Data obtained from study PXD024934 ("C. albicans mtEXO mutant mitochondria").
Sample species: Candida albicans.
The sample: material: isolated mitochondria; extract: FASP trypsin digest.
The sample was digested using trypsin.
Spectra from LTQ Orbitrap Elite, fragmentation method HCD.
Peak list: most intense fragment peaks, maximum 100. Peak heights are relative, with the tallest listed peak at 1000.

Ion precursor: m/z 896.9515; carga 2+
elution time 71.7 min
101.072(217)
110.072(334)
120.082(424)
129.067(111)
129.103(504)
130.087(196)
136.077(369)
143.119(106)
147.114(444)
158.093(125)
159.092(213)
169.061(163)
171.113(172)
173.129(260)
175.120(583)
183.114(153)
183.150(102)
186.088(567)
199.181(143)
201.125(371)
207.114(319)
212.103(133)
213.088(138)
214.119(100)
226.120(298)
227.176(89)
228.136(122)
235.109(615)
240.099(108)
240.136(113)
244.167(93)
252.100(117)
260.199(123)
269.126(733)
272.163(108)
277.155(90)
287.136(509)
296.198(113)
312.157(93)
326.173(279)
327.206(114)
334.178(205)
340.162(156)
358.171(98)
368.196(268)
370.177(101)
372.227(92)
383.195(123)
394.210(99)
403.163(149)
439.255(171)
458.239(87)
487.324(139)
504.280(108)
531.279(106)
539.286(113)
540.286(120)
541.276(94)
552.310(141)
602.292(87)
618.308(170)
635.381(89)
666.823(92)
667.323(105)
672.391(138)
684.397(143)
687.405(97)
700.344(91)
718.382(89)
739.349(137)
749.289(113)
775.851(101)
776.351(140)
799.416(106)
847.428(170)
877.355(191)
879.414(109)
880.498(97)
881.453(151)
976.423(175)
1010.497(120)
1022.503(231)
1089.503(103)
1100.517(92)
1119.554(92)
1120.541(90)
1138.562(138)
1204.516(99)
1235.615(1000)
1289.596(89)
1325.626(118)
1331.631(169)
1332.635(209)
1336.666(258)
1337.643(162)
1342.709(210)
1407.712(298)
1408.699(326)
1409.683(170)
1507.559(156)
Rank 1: GQTVATPQYC(+57.02)AEQVIK
How sure: secure
Alternatives: none
PTMs: carbamidomethylation on C10 | Elemental formula: C77H125N21O26S | Calculated mass: 1791.8825 Da | Error: +3.3 ppm | Share of listed intensity explained: 36% | Species: Candida albicans | Observed mass: 1791.888 Da
Fragment annotation:
101.072 → imm. Q
129.103 → y1-18
130.087 → y1-17
136.077 → imm. Y
147.114 → y1
158.093 → a2
169.061 → b2-17
186.088 → b2
260.199 → y2
269.126 → b3-18
272.163 → int. TVA
287.136 → b3
368.196 → b4-18
487.324 → y4
540.286 → b6-18
618.308 → y10^2+
687.405 → y6
847.428 → y7
1010.497 → y8
1120.541 → y9-18
1138.562 → y9
1235.615 → y10
1336.666 → y11
1407.712 → y12